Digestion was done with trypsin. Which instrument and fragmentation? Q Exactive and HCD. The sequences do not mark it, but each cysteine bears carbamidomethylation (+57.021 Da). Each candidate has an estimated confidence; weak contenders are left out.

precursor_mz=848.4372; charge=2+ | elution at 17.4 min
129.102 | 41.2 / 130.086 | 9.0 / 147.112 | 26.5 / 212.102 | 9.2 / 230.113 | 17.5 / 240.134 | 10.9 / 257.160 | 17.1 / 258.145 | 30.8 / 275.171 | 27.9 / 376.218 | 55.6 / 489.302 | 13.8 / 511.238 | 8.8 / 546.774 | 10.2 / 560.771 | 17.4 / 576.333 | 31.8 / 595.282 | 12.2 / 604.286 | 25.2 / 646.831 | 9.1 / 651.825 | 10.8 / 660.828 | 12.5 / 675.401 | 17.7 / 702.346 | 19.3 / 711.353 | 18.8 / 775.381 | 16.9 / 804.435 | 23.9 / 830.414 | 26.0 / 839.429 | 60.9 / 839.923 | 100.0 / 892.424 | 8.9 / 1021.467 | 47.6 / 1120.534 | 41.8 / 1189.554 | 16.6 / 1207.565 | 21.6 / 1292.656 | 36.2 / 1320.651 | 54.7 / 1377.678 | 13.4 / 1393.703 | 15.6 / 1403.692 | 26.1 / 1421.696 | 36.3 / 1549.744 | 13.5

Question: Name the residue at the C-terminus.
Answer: K = lysine.

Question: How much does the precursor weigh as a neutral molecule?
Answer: 1694.860 Da [(m/z − 1.00728) × 2].

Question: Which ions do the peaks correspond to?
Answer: 129.10 is y1-H2O | 130.09 is y1-NH3 | 147.11 is y1 | 212.10 is TQ-H2O internal | 230.11 is TQ internal | 257.16 is y2-H2O | 258.15 is y2-NH3 | 275.17 is y2 | 376.22 is y3 | 489.30 is y4 | 511.24 is b8(2+) | 560.77 is b9(2+) | 576.33 is y5 | 595.28 is b10-H2O(2+) | 604.29 is b10(2+) | 651.83 is b11-H2O(2+) | 660.83 is b11(2+) | 675.40 is y6 | 702.35 is b12-H2O(2+) | 711.35 is b12(2+) | 775.38 is b13(2+) | 839.43 is parent-H2O(2+) | 839.92 is parent-NH3(2+) | 892.42 is b7 | 1021.47 is b8 | 1120.53 is b9 | 1189.55 is b10-H2O | 1207.57 is b10 | 1292.66 is a11 | 1320.65 is b11 | 1393.70 is a12 | 1403.69 is b12-H2O | 1421.70 is b12 | 1549.74 is b13

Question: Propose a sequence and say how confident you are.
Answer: {"NKNRESYEVSLTQK": "near certain, 99%"}

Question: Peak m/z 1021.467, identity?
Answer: mz=1021.467; ion=b8; description=the first 8 residues (NKNRESYE), charge 1+

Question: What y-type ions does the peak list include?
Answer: y1, y2, y3, y4, y5 and y6.

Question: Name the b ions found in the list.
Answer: b7, b8, b9, b10, b11, b12 and b13.